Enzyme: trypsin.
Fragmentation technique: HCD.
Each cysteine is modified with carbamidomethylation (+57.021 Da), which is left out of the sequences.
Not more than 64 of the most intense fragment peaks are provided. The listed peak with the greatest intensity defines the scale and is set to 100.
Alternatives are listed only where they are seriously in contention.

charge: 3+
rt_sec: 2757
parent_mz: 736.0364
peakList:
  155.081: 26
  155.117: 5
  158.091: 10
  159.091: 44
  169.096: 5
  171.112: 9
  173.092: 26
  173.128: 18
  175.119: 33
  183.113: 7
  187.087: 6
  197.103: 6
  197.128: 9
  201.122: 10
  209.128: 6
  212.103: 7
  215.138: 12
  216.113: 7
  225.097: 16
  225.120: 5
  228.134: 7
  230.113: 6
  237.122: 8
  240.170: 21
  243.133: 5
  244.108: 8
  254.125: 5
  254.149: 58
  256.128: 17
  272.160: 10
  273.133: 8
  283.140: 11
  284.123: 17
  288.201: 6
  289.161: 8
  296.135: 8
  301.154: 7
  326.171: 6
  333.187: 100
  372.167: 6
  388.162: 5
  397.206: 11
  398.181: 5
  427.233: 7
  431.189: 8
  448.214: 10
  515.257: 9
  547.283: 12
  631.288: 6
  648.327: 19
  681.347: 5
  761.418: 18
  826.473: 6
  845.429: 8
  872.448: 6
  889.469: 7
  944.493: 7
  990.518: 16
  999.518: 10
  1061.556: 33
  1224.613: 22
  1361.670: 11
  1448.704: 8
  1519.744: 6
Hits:
  ATVAGWTASHYATQLTVDGTR [very strong]
Molecular formula: C96H148N28O32; Bond coverage: 15 of 20; Observed mass: 2205.087 Da
Explained peaks:
b2-H2O: 155.081
y1-NH3: 158.091
imm. W: 159.091
int. VA: 171.112
b2: 173.092
int. TV-CO: 173.128
y1: 175.119
int. TV-H2O: 183.113
int. SH-CO: 197.103
int. LT-H2O: 197.128
int. TV: 201.122
int. TQ-H2O: 212.103
int. LT: 215.138
int. GW-CO: 216.113
int. SH: 225.097
int. VAG: 228.134
int. TQ: 230.113
int. GW: 244.108
b3-H2O: 254.149
b3: 272.160
int. ASH: 296.135
y3: 333.187
int. HYA: 372.167
int. SHY: 388.162
y4-NH3: 431.189
y4: 448.214
y5: 547.283
y6: 648.327
y12(2+): 681.347
y7: 761.418
y8-NH3: 872.448
y8: 889.469
y9: 990.518
y10: 1061.556
y11: 1224.613
y12: 1361.670
y13: 1448.704
y14: 1519.744